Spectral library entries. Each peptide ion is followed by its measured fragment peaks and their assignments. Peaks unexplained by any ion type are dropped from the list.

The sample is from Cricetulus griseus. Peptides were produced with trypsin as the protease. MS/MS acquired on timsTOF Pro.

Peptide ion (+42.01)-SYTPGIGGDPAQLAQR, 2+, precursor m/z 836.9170
136.077 100 immonium Y
143.118 4 internal GI-CO
158.095 2 y1-NH3
171.114 2 internal GI
175.120 13 y1
265.117 1 a2
275.103 3 b2-H2O
293.119 1 b2
366.169 1 a3
374.211 3 y3
394.160 4 b3
497.234 8 internal PGIGGD
548.231 2 b5
615.354 2 y5
681.864 1 y14-H2O++
686.394 2 y6
783.447 43 y7
880.465 2 y8-H2O
898.485 1 y8
955.497 9 y9
1012.520 32 y10
1125.611 2 y11
1262.652 4 y13-NH3
1279.675 44 y13
1380.726 9 y14
Chance of being right: 99%

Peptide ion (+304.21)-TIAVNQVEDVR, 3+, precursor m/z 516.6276
158.095 26 y1-NH3
175.120 44 y1
257.160 100 y2-NH3
274.188 27 y2
305.216 7 intact tag
378.267 8 a1
406.263 48 b1
443.215 3 internal VEDV
491.355 6 a2
500.250 6 y4-H2O
501.237 3 y4-NH3
501.337 4 b2-H2O
518.253 20 y4
519.346 62 b2
562.392 7 a3
590.383 98 b3
617.331 21 y5
689.447 6 b4
728.361 10 y6-NH3
745.390 15 y6
842.396 4 y7-NH3
859.427 11 y7
Chance of being right: 99%

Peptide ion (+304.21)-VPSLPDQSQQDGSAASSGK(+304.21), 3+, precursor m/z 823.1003
376.291 7 a1
404.286 39 b1
508.339 16 y2
556.236 12 internal PDQSQ
588.368 17 b3
595.374 35 y3
682.405 64 y4
701.450 100 b4
753.441 52 y5
883.922 6 y15++
913.534 16 b6
1083.554 13 y9
1128.607 13 b8
1626.809 10 b13-NH3
Chance of being right: 99%